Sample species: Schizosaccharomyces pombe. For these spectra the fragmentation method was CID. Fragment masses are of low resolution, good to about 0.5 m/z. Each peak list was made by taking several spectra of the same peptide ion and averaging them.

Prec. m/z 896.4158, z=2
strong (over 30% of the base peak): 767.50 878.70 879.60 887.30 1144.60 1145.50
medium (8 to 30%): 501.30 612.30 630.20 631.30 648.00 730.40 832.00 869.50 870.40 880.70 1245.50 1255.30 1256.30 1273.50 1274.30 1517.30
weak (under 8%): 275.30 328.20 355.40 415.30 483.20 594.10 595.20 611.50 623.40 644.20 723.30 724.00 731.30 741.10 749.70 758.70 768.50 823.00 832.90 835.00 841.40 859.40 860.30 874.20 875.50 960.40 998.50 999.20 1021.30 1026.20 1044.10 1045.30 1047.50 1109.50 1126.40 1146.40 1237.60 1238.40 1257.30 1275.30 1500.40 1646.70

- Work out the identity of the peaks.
  275.30	y2 +KK
501.30	y4 +PE
730.40	y6 +TQ
859.40	y7 +E
960.40	y8 +T
1047.50	y9 +S
1144.60	y10 +P
1245.50	y11 +T
623.40	y11^2+
724.00	y13^2+ +SN
767.50	y14^2+ +S
648.00	b6
1517.30	b14
483.20	y4-18
612.30	y5-17
841.40	y7-18
1126.40	y10-18
630.20	b6-18
1273.50	b12-18
1500.40	b14-17
832.00	y15^2+ or b8
887.30	parent-18^2+
631.30	b6-18 isotope
731.30	y6 isotope
860.30	y7 isotope
1145.50	y10 isotope
1274.30	b12-18 isotope

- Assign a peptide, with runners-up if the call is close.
  EESSNTPSTETQPEKK, 0.99

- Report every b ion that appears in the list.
  b6 and b14.